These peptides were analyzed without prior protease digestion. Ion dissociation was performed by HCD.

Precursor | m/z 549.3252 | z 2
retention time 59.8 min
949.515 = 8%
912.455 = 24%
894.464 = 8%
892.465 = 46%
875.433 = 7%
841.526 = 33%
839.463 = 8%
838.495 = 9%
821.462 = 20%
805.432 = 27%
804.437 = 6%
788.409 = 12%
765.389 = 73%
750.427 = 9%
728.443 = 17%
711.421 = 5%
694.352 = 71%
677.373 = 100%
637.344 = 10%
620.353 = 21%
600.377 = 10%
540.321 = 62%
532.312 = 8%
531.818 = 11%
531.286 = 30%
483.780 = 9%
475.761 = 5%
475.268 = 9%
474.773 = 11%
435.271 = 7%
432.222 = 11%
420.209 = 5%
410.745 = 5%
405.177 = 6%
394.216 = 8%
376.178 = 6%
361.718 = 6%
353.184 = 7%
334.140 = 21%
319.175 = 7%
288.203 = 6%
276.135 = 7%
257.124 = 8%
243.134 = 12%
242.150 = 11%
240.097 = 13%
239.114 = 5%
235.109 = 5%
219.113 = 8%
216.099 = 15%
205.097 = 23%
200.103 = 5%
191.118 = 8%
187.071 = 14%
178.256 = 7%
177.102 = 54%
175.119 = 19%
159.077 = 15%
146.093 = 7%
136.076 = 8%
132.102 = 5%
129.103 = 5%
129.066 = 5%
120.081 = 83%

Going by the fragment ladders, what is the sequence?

Precursor: m/z 549.3252; charge: 2+; neutral mass: 1096.636 Da.

y series read C-terminus first; origin at water plus a proton (19.018):
y1 132.102: +113.084 = L/I
y? 600.377: +468.275 = a gap, left open
y? 728.443: +128.066 = Q
y? 841.526: +113.083 = L/I
From: last y ion; to: whole peptide (MH+); difference: 256.12 = tentatively Q + Q

The b ladder begins at 1.007 (a proton) and is read from the N-terminus:
b2 257.124: +256.117 = tentatively Q + Q
b? 838.495: +581.371 = a gap, left open
What remains between the final b ion and the whole peptide (MH+, less water)? 241.14 = maybe L/I + Q; order not shown

b 838.495 plus y 600.377 differs from the neutral mass plus two protons by 340.22 = a gap, left open
b 838.495 plus y 132.102 differs from the neutral mass plus two protons by 128.05 = Q

So far the sequence reads [256.117]LQ[340.22]QL, with masses in place of the unread parts. L = Leu or Ile.

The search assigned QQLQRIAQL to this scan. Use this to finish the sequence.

QQ accounts for the 256.117 gap (calc. 256.117).
RIA accounts for the 340.22 gap (calc. 340.222).
The peptide's calculated mass is 1096.635 Da.

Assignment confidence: 0.99
What each peak is:
  132.10 y1
  239.11 b2-H2O
  240.10 b2-NH3
  242.15 y2-H2O
  243.13 y2-NH3
  257.12 b2
  319.18 b5-NH3++
  353.18 b3-NH3
  410.75 b7-H2O++
  474.77 b8-H2O++
  475.27 b8-NH3++
  483.78 b8++
  540.32 precursor-H2O++
  600.38 y5
  637.34 b5-NH3
  711.42 y6-NH3
  728.44 y6
  750.43 b6-NH3
  821.46 b7-NH3
  838.50 b7
  841.53 y7
  949.52 b8-NH3
Further peaks fit a co-eluting peptide: DAFAYVQER (2+), giving y1 175.12, b2 187.07, b3 334.14, b4 405.18, y3 432.22, y4 531.29, y5 694.35, y6 765.39, y7 912.46